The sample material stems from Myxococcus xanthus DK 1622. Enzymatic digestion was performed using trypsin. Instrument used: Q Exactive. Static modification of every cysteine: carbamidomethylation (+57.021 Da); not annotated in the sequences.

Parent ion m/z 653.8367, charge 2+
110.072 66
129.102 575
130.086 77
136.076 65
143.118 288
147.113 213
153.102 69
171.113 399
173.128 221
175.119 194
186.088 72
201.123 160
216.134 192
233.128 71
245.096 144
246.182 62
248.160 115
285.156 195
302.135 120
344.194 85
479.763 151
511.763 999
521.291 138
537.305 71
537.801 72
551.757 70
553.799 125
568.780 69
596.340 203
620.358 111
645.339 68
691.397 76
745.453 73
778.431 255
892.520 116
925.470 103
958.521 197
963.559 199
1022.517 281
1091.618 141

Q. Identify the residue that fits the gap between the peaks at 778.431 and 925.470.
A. Difference 147.039, in line with methionine (M) with oxidation (residue mass 147.035).

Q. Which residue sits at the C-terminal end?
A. Lysine [K].

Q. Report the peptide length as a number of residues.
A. 13 residues.

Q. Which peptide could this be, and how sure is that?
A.
  VANPM[+15.9949]SAVTSSVK, very strong

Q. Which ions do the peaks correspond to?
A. y1-18 129.102, y1-17 130.086, a2 143.118, y1 147.113, b2-18 153.102, b2 171.113, internal VT-28 173.128, internal AN 186.088, internal VT 201.123, internal PM[+15.9949] 245.096, y2 246.182, b3 285.156, y10-64^2 479.763, y10^2 511.763, y5 521.291, y11^2 568.780, y6 620.358, y7 691.397, y8 778.431, y9 925.470, y10-64 958.521, y10 1022.517

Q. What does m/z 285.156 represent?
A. m/z 285.156 is labelled b3, which refers to the first 3 residues (VAN), charge 1+.

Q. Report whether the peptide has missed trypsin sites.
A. It has none.

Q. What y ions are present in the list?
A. y1, y2, y5, y6, y7, y8, y9, y10 and y11.